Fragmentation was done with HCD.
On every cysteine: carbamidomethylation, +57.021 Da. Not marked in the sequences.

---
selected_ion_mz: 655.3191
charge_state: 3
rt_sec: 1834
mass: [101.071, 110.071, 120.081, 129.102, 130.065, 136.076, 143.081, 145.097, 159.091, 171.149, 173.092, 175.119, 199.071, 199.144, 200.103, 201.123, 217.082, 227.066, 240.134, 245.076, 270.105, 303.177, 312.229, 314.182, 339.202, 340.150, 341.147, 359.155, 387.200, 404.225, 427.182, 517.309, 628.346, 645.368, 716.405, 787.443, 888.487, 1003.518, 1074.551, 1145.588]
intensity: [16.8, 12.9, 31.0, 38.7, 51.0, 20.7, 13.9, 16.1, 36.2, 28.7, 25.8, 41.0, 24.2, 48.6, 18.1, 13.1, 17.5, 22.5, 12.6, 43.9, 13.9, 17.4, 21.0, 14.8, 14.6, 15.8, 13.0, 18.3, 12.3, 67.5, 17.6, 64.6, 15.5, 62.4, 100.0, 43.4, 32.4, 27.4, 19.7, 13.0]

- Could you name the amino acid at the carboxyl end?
  R, that is, arginine.

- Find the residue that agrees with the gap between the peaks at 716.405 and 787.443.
  The observed gap, 71.038, agrees with the residue mass of alanine (A), 71.037.

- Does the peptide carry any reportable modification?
  No, there is none to report.

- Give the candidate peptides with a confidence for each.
  EDLSSWTAADTAAQITQR
Assignment confidence: very strong
Close rivals: none close

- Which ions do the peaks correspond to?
  * 101.071 = immonium Q
* 143.081 = internal AA
* 145.097 = internal TA-CO
* 159.091 = immonium W
* 173.092 = internal TA
* 175.119 = y1
* 200.103 = internal AQ
* 201.123 = internal LS
* 217.082 = a2
* 227.066 = b2-H2O
* 245.076 = b2
* 303.177 = y2
* 314.182 = y5-H2O(2+)
* 340.150 = b3-H2O
* 359.155 = internal TAAD
* 387.200 = y3-NH3
* 404.225 = y3
* 427.182 = b4-H2O
* 517.309 = y4
* 628.346 = y5-NH3
* 645.368 = y5
* 716.405 = y6
* 787.443 = y7
* 888.487 = y8
* 1003.518 = y9
* 1074.551 = y10
* 1145.588 = y11

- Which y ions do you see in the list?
  y1, y2, y3, y4, y5, y6, y7, y8, y9, y10 and y11.

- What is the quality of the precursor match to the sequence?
  The calculated m/z is 655.3167, so the error is +3.6 ppm.

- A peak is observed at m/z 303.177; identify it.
  What appears at m/z 303.177 is y2, namely the last 2 residues (QR), charge 1+.